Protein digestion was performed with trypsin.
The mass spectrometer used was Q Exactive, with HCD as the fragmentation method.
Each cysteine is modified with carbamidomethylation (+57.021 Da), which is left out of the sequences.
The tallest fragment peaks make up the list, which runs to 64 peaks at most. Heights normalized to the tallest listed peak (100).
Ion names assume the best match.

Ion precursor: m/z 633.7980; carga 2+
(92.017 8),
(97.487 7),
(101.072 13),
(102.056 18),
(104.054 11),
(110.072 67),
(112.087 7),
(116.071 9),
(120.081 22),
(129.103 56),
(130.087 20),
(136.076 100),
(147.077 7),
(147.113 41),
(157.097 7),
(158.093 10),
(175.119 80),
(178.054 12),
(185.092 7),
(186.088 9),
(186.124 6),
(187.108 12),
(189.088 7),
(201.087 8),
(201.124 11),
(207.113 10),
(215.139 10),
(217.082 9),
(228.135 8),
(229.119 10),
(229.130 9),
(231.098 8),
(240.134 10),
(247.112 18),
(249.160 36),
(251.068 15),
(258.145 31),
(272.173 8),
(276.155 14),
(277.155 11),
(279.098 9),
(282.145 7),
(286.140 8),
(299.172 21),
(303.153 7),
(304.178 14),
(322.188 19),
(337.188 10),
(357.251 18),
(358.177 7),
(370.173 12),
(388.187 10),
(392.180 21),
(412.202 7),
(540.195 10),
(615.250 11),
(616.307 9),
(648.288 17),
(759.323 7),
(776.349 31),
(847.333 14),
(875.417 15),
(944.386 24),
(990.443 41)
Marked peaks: 175.119 [y1 +R] | 648.288 [y5] | 776.349 [y6 +Q] | 875.417 [y7 +V] | 990.443 [y8 +D] | 277.155 [b2 +LY] | 392.180 [b3 +D] | 158.093 [y1-NH3] | 759.323 [y6-NH3] | 249.160 [a2] | 101.072 [imm Q] | 104.054 [imm M] | 112.087 [imm R-NH3] | 136.076 [imm Y]
Rank 1: LYDVQNNNMR
Probability correct: 99%
Modifications: none | Chemical formula: C52H83N17O18S | Precursor error: -0.6 ppm | Share of listed intensity explained: 36% | Bond coverage: 5 of 9 | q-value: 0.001